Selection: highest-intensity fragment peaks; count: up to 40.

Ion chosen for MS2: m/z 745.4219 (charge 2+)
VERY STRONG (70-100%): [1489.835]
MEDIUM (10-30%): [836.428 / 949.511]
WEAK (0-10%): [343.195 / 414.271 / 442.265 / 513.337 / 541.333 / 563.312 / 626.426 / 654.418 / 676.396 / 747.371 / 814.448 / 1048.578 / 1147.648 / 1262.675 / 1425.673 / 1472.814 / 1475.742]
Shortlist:
- KVDVVIC(+57.02)LSTTVR | firm
Modified residues: carbamidomethylation on C7; Monoisotopic mass: 1488.8334 Da; Error: -2.8 ppm; Cleavages seen: 7 of 12; Protein: Golgi apparatus protein 1 (Glg1, Q61543); Protein's organism: Mus musculus; Neutral mass: 1488.829 Da; Order taken from the database: K1-V2, S9-R13
Peak assignments: 343.195 b3, 414.271 a4, 442.265 b4, 513.337 a5, 541.333 b5, 563.312 y5, 626.426 a6, 654.418 b6, 676.396 y6, 814.448 b7, 836.428 y7, 949.511 y8, 1048.578 y9, 1147.648 y10, 1262.675 y11, 1489.835 precursor

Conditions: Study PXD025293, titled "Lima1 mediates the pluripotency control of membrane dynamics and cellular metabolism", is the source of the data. Species of origin: Mus musculus. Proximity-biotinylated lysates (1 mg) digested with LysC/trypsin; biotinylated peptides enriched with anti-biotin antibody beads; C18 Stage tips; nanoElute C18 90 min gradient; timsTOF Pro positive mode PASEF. The protease used was trypsin. Tandem mass spectra were obtained on timsTOF Pro. Multiply charged fragments may be listed at their singly charged m/z, since the data were charge-deconvoluted.